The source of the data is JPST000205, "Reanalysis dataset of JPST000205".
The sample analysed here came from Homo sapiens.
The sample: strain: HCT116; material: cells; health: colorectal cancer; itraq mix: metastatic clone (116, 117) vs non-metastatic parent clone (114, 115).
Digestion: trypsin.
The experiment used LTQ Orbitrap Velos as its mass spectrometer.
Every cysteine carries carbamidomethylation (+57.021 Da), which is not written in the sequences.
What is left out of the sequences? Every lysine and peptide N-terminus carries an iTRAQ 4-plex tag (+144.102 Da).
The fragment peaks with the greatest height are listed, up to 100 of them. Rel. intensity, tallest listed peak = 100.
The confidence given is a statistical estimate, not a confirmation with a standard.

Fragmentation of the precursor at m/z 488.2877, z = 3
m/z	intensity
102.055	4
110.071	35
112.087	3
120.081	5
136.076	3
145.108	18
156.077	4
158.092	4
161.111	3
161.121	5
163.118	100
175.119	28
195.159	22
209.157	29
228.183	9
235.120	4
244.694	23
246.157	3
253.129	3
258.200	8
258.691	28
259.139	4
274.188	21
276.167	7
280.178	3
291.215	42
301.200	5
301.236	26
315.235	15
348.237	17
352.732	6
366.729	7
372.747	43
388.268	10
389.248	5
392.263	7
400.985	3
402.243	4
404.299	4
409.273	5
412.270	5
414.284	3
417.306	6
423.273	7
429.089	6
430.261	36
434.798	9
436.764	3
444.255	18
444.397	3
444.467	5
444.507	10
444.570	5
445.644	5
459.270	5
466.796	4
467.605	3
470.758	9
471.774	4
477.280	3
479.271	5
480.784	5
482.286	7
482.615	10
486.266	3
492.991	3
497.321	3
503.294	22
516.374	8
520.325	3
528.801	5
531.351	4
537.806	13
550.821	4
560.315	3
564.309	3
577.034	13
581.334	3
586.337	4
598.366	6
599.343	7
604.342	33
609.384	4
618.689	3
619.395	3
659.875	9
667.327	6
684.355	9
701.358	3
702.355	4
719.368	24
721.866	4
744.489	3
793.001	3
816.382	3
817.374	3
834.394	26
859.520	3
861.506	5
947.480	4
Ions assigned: immonium R-17 (112.087); intact tag (145.108); y1-17 (158.092); y1 (175.119); b1(2+) (209.157); b2(2+) (258.691); y2-17 (259.139); y2 (276.167); b3(2+) (315.235); b4(2+) (372.747); y3 (389.248); b1 (417.306); b5(2+) (430.261); b6-18(2+) (471.774); b6(2+) (480.784); precursor-18(3+) (482.286); precursor-17(3+) (482.615); y4-17 (486.266); y4 (503.294); b2 (516.374); b7-18(2+) (528.801); b7(2+) (537.806); y5-18 (586.337); y5 (604.342); y6-18 (701.358); y6 (719.368); b4 (744.489); y7-18 (816.382); y7-17 (817.374); y7 (834.394); b5 (859.520); y8 (947.480)
Shortlist:
1. KVIDDTNITR (0.99)
PTMs: only the fixed ones | Precursor mass error: +1.2 ppm | Cleavages seen: 9 of 9 | Organism: Homo sapiens